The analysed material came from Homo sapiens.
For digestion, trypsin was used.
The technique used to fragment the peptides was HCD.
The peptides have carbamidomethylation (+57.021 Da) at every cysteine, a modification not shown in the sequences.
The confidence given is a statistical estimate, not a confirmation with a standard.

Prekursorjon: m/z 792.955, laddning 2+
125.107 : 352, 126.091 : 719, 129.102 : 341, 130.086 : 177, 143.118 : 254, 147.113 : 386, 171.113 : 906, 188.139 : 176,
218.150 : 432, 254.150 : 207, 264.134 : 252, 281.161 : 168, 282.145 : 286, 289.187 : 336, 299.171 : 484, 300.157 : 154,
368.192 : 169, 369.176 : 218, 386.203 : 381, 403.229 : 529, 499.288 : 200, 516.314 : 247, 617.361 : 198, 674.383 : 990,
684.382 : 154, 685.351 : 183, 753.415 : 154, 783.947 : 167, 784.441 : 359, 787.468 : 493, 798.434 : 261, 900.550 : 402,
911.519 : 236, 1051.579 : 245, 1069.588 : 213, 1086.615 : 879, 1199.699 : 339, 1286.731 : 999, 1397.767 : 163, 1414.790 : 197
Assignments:
m/z 147.113: y1
m/z 218.150: y2
m/z 289.187: y3
m/z 403.229: y4
m/z 516.314: y5
m/z 617.361: y6
m/z 674.383: y7
m/z 787.468: y8
m/z 900.550: y9
m/z 1086.615: y11
m/z 1199.699: y12
m/z 1286.731: y13
m/z 1414.790: y14
m/z 171.113: b1
m/z 299.171: b2
m/z 386.203: b3
m/z 499.288: b4
m/z 685.351: b6
m/z 798.434: b7
m/z 911.519: b8
m/z 1069.588: b10
m/z 684.382: b13++
m/z 129.102: y1-H2O
m/z 130.086: y1-NH3
m/z 1397.767: y14-NH3
m/z 281.161: b2-H2O
m/z 282.145: b2-NH3
m/z 368.192: b3-H2O
m/z 369.176: b3-NH3
m/z 1051.579: b10-H2O
m/z 143.118: a1
m/z 783.947: p-H2O++
m/z 784.441: p-NH3++
m/z 300.157: LGE internal
Candidate: [Acetyl]-KQSLGELIGTLNAAK, near certain, 99%
Modifications: acetylation on the N-terminus | Monoisotopic mass: 1583.8883 Da | Matched intensity: 87% | Cleavages seen: 13 of 14 | Taxon: Homo sapiens | Observed mass: 1583.895 Da